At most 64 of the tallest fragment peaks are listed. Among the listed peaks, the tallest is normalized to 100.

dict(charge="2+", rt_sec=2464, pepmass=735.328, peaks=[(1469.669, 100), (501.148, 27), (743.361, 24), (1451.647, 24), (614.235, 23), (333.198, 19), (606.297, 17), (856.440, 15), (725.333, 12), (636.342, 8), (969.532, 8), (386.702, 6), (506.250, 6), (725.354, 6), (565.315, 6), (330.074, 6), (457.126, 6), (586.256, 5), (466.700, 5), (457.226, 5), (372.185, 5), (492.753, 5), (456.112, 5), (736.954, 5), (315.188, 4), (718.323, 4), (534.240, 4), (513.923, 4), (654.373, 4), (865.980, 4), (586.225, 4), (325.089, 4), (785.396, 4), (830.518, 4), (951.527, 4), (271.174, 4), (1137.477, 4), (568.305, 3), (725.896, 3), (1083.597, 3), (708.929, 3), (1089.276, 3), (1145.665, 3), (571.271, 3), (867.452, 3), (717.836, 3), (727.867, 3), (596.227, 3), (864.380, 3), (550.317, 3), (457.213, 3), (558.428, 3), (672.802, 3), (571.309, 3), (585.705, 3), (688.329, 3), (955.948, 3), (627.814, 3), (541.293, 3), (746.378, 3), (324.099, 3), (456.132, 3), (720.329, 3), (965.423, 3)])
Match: C[+39.9949]ADGNILHTGDWK 70%
Peak labels:
mz,ion
1469.669,p
501.148,b5
743.361,y6
614.235,b6
333.198,y2
606.297,y5
856.440,y7
725.333,y6-H2O
969.532,y8
330.074,b3
372.185,y6++
315.188,y2-H2O
951.527,y8-H2O
1137.477,b11
596.227,b6-H2O
864.380,b8
965.423,b9

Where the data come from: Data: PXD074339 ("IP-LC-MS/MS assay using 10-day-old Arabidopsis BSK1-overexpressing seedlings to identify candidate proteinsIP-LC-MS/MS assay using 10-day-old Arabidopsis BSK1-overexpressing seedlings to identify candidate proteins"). Sample from Arabidopsis thaliana. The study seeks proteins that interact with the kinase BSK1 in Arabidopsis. Recorded for this sample: material: seedlings; time: 10 days; extract: anti-GFP immunoprecipitation. The digest was prepared with trypsin. MS instrument: timsTOF Pro | fragmentation: CID.